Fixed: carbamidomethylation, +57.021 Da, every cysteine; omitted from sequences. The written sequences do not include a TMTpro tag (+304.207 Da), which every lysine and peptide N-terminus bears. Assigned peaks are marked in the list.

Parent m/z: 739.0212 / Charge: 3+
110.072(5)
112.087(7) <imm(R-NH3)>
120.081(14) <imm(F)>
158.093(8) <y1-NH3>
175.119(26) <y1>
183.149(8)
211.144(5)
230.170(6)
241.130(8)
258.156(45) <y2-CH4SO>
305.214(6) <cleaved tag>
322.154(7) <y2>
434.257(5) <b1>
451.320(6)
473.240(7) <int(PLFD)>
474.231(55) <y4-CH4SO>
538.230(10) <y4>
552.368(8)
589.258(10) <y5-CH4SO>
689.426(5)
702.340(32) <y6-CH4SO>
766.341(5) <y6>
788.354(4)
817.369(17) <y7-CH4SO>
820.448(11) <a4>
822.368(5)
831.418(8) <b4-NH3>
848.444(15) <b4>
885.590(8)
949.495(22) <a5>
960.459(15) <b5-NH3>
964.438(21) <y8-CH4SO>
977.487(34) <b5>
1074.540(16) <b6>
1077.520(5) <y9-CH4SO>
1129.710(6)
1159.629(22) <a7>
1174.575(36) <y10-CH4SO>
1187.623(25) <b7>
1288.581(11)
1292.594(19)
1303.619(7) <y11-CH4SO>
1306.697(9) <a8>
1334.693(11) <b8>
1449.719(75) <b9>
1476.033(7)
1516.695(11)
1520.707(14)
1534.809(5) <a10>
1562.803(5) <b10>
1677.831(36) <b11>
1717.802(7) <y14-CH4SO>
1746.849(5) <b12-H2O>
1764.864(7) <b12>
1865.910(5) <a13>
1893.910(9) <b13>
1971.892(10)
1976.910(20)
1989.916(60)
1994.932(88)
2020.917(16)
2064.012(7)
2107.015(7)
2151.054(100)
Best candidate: EREEEPLFDIDSEM[Oxidation]R
Assignment confidence: 0.99
Chemical formula: C87[13C]7H148N22[15N]2O35S
Precursor error: -0.8 ppm
Explained intensity: 60%
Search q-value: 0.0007
Residues whose order the peaks leave open: R2-E4

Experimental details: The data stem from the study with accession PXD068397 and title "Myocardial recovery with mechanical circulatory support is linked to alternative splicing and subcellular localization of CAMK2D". Source species: Homo sapiens. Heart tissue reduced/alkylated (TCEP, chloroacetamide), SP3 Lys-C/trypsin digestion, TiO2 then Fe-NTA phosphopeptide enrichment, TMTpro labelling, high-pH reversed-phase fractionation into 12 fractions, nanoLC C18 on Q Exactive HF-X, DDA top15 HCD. Protease for the digest: trypsin. What were the spectra measured on? Q Exactive HF-X. Peaks come from MaxQuant's processed lists, in which most multiply charged fragments are given as 1+.